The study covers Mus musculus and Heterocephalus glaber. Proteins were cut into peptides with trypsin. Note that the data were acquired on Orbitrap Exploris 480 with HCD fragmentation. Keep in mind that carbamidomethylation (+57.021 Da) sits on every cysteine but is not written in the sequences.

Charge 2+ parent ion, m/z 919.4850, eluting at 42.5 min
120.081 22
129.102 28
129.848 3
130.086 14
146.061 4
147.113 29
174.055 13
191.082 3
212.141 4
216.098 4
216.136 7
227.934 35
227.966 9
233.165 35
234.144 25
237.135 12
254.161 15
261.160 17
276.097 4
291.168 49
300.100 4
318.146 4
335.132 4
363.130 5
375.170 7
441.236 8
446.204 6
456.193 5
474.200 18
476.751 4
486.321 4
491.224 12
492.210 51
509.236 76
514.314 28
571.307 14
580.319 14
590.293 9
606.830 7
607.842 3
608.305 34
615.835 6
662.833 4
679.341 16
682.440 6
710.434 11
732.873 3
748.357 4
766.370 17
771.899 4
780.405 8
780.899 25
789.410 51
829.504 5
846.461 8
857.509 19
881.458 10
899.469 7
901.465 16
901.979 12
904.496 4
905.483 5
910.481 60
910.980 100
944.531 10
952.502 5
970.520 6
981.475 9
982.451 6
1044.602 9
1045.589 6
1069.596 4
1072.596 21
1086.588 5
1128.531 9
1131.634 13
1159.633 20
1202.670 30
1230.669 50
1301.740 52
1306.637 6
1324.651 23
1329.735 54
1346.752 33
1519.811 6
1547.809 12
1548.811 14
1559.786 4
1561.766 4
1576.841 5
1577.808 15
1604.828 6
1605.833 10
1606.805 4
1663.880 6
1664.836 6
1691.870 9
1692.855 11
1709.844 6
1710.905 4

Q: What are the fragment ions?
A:
ion	m/z
y1	147.11
y2	234.14
y3	291.17
y4	509.24
y5	608.31
y6	679.34
y7	766.37
y9	981.48
y10	1128.53
y12	1324.65
y12^2+	662.83
y14	1577.81
y14^2+	789.41
b2	261.16
b4	514.31
b6	710.43
b7	857.51
b8	944.53
b9	1072.60
b10	1159.63
b10^2+	580.32
b11	1230.67
b11^2+	615.84
b12	1329.74
b13	1547.81
b14	1604.83
b15	1691.87
y1-H2O	129.10
y1-NH3	130.09
y2-H2O	216.14
y4-H2O	491.22
y4-NH3	492.21
y5-H2O	590.29
y7-H2O	748.36
y12-H2O	1306.64
y14-H2O	1559.79
y14-H2O^2+	780.41
y14-NH3^2+	780.90
b10-H2O^2+	571.31
b11-H2O^2+	606.83
a2	233.17
a4	486.32
a6	682.44
a7	829.50
a9	1044.60
a10	1131.63
a11	1202.67
a12	1301.74
a13	1519.81
precursor-H2O^2+	910.48
precursor-NH3^2+	910.98
internal SQ	216.10
internal PR	254.16
internal W(diox)G	276.10
internal VW(diox)	318.15
internal W(diox)GS	363.13
internal VW(diox)G	375.17
internal AVW(diox)G	446.20
F immonium	120.08
b13 isotope	1548.81
b14 isotope	1605.83

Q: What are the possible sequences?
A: FLPRPVFSQSAVW(diox)GSK [90%]

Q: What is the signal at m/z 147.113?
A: The identity of the m/z 147.113 peak is y1: the last residue (K), charge 1+.